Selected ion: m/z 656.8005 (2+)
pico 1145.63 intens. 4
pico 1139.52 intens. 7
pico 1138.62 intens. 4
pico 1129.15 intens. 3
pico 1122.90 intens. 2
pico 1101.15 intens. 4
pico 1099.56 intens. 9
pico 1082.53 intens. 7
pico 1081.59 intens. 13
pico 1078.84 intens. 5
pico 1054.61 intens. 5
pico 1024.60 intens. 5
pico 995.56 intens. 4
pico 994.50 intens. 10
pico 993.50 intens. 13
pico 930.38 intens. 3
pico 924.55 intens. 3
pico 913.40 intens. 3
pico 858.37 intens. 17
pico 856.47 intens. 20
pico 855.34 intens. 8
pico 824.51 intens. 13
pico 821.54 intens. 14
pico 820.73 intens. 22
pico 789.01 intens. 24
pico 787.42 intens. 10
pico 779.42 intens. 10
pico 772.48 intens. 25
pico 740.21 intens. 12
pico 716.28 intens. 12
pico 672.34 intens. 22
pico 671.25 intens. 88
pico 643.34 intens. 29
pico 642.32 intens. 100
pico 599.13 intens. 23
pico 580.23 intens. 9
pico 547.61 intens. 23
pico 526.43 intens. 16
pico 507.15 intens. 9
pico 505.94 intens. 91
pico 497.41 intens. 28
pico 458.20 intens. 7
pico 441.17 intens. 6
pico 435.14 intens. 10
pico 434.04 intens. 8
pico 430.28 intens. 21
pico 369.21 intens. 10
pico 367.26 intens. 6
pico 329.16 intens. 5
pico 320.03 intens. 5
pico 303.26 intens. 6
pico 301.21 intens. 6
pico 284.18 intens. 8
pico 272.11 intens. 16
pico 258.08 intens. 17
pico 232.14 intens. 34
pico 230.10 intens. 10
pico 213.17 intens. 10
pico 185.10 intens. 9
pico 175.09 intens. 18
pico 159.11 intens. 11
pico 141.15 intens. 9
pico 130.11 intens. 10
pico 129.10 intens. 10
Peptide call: (+42.01)-MEPRDPSPEGR
Estimated probability: 99%
Modifications: acetylation on the N-terminus; Chemical formula: C53H85N17O20S; Intensity explained: 46%; Bonds covered: 7 of 10; Source protein: Diacylglycerol kinase zeta (Dgkz, Q80UP3); Species: Mus musculus; Neutral mass: 1311.586 Da; Order not shown by the fragments: R4-D5, P6-S7, P8-E9
Peak assignments: 642.32 is y6, 505.94 is y9²⁺, 671.25 is b5, 232.14 is y2, 643.34 is y6 iso1, 672.34 is b5 iso1, 175.09 is y1, 1081.59 is b9, 993.50 is y9-NH3, 855.34 is b7, 458.20 is y4, 1082.53 is b9 iso1, 1139.52 is y10, 303.26 is b2, 441.17 is y4-NH3, 1138.62 is b10, 913.40 is y8

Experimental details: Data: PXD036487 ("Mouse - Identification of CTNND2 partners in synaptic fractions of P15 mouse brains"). The sample was sourced from Mus musculus. The study seeks binding partners of the synaptic protein CTNND2 (delta-catenin) in developing synapses. Synaptic membrane fractions from postnatal day 15 mouse brains were immunoprecipitated with an anti-CTNND2 antibody or control rabbit IgG, and the bound proteins were identified by LC-MS/MS. Peptides were produced with trypsin as the protease. Measured on Orbitrap Fusion (HCD). Fragment masses are of low resolution, good to about 0.5 m/z.